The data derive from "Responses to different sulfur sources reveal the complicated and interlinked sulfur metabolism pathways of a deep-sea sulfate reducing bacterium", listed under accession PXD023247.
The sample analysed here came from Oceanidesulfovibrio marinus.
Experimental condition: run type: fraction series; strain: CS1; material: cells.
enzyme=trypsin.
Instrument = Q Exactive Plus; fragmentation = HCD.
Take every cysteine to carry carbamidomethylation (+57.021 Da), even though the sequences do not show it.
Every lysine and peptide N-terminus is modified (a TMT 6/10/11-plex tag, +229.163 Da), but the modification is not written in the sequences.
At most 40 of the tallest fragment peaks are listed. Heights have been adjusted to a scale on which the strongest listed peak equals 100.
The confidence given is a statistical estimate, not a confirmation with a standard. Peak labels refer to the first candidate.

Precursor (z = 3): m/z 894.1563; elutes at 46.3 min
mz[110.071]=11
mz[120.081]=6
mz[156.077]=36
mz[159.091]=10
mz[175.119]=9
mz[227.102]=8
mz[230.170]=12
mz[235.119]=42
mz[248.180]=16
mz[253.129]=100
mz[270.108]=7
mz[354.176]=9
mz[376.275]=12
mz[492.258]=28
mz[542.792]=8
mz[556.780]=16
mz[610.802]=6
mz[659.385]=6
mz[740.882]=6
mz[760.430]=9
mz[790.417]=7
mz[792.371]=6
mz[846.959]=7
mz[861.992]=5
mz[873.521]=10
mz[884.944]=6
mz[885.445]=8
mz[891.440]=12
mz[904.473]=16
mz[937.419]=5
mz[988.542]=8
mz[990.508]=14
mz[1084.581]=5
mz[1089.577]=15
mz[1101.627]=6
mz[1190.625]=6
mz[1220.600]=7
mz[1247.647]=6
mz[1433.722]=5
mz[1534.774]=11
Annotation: [(175.12, "y1+ +R"), (659.39, "y7+"), (760.43, "y8+ +T"), (873.52, "y9+ +I"), (988.54, "y10+ +D"), (1101.63, "y11+ +L"), (492.26, "b6++"), (556.78, "b7++ +E"), (740.88, "b11++"), (790.42, "b12++ +V"), (846.96, "b13++ +L"), (904.47, "b14++ +D"), (230.17, "cleaved tag")]
Assignment: QEQRPDEPGITVLDITGAAVSVR
Estimated probability: 90%
Chemical formula: C112[13C]4H195N32[15N]O39; Calculated mass: 2679.4394 Da; Precursor error: +2.8 ppm; Observed mass: 2679.447 Da